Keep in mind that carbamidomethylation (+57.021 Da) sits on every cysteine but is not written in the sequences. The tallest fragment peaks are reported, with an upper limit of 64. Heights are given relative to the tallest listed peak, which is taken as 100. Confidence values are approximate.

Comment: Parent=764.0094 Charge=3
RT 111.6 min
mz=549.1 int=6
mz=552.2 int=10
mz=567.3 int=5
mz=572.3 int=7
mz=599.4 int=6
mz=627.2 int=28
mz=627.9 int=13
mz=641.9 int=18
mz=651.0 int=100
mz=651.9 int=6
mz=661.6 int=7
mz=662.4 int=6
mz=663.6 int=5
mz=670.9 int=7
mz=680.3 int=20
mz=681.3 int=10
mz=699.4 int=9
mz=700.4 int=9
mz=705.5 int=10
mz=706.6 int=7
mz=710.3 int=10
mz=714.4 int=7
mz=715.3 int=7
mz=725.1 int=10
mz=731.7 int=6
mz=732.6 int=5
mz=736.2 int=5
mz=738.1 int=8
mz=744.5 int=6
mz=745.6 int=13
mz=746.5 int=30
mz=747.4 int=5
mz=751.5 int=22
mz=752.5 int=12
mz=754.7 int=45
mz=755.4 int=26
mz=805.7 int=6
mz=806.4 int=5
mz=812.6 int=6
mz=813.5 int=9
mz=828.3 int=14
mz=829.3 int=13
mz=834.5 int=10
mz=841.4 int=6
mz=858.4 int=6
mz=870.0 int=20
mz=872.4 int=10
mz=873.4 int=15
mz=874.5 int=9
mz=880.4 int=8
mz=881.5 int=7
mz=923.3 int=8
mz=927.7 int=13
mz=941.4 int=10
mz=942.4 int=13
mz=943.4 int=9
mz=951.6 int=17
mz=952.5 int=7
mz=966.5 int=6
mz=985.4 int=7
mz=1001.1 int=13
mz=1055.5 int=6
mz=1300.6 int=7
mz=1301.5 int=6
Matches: {"VCNVVTAEMENYEAGAYVDR": 0.90}
Intensity explained: 26% | Bonds covered: 11 of 19 | Residues the ladder does not order: V1-V5, T6-A7, M9-E10, N11-Y12, D19-R20
Assigned peaks:
y4: 552.2
b10(2+): 567.3
b5: 572.3
y6-H2O: 662.4
y6: 680.3
y6 iso1: 681.3
b7: 744.5
y7: 751.5
y7 iso1: 752.5
b15(2+): 834.5
b16(2+): 870.0
b8: 873.4
b8 iso1: 874.5
y8: 880.4
b17-H2O(2+): 942.4
b17(2+): 951.6
b18(2+): 1001.1

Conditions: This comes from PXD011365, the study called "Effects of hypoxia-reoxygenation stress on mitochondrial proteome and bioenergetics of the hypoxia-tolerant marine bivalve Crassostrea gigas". Material from Magallana gigas was analysed. Proteolysis: trypsin. Method used for fragmentation: CID. Fragment m/z values are accurate only to about 0.5.